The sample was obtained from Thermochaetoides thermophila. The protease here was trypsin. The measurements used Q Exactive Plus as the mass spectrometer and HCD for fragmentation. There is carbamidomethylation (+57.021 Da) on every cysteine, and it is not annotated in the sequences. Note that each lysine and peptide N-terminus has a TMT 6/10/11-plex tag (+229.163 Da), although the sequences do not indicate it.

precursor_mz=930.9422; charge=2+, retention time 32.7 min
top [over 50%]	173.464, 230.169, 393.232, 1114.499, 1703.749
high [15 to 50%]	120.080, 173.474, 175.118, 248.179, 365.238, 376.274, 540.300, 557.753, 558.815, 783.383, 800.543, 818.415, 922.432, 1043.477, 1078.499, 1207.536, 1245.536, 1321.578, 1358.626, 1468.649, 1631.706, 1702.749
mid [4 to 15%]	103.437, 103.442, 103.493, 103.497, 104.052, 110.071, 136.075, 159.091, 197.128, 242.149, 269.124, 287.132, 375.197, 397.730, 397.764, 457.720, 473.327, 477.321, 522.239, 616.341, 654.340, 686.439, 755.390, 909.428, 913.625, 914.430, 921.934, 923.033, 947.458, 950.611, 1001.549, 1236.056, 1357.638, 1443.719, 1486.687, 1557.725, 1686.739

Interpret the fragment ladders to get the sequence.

A neutral mass of 1859.870 Da follows from the precursor at m/z 930.9422 with charge 2+.

The y series goes from the C-terminus, and its starting value is water plus a proton (19.018):
y1 175.118: +156.100 = R
y3 375.197: +200.079 = a gap (could be A + E, in either order)
y5 616.341: +241.144 = a gap (could be L/I + Q, in either order)
y7 818.415: +202.074 = a gap (could be A + M, or D + S, in either order)
y8 947.458: +129.043 = E
y9 1078.499: +131.041 = M
y10 1207.536: +129.037 = E
y11 1321.578: +114.042 = N
y12 1468.649: +147.071 = F
Gap from the last y ion to MH+: 392.23 = Y with the terminal +229.16

Series: b; read from: N-terminus; start: a proton (1.007):
b1 393.232: +392.225 = Y with the terminal +229.16
b2 540.300: +147.068 = F
b3 654.340: +114.040 = N
b4 783.383: +129.043 = E
b5 914.430: +131.047 = M
b6 1043.477: +129.047 = E
b7 1114.499: +71.022 = A
b8 1245.536: +131.037 = M
b9 1358.626: +113.090 = L/I
b10 1486.687: +128.061 = Q
b11 1557.725: +71.038 = A
Last b -> MH+ - H2O (whole peptide): 285.14 = a gap (could be E + R, or V + W, in either order)

b 1557.725 plus y 175.118 differs from the neutral mass plus two protons by 129.04 = E

The peptide that matches is YFNEMEAMLQAER, with a calculated mass of 1859.875 Da. Telling L from I takes more than these masses.

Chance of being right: 99%
Peak identities:
104.052,M immonium
120.080,F immonium
136.075,Y immonium
175.118,y(1)
230.169,intact tag
242.149,internal-LQ
287.132,y(2)-NH3
365.238,a(1)
375.197,y(3)
393.232,b(1)
540.300,b(2)
616.341,y(5)
654.340,b(3)
755.390,a(4)
783.383,b(4)
818.415,y(7)
914.430,b(5)
921.934,prec-H2O 2+
922.432,prec-NH3 2+
947.458,y(8)
1043.477,b(6)
1078.499,y(9)
1114.499,b(7)
1207.536,y(10)
1245.536,b(8)
1321.578,y(11)
1358.626,b(9)
1468.649,y(12)
1486.687,b(10)
1557.725,b(11)